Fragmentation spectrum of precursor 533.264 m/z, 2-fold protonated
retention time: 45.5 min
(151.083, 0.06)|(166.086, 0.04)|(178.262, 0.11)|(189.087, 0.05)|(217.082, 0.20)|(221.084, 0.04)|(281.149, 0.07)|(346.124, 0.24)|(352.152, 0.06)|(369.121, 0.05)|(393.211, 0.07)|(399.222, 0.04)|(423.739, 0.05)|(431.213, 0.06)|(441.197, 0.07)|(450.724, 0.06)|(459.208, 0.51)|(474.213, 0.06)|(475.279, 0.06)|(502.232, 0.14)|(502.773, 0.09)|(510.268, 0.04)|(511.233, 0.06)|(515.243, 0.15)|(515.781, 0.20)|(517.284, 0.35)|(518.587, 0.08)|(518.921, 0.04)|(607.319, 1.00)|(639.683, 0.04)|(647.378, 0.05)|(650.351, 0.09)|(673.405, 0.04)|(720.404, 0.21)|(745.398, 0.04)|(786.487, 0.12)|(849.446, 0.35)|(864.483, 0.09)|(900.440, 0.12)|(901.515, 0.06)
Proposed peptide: SEELPRSTF
Confidence: secure
Mods: none; Formula: C46H72N12O17; Monoisotopic mass: 1064.5138 Da; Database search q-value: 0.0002; Protein: Vinexin (SORBS3, O60504)
Fragment ions: 166.086 -> y1; 510.268 -> y4; 607.319 -> y5; 720.404 -> y6; 849.446 -> y7; 217.082 -> b2; 346.124 -> b3; 459.208 -> b4; 900.440 -> b8; 450.724 -> b8^2; 441.197 -> b4-H2O; 189.087 -> a2; 431.213 -> a4

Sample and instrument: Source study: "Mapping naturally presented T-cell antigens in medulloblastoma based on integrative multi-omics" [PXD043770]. The sample under study is from Homo sapiens. Conditions of this sample: material: brain tumor tissue; clinical group: medulloblastoma; extract: HLA class I immunoprecipitation (W6/32). The analysis was done without digesting the sample with a protease. Precursors were fragmented using CID; instrument: Orbitrap Fusion Lumos.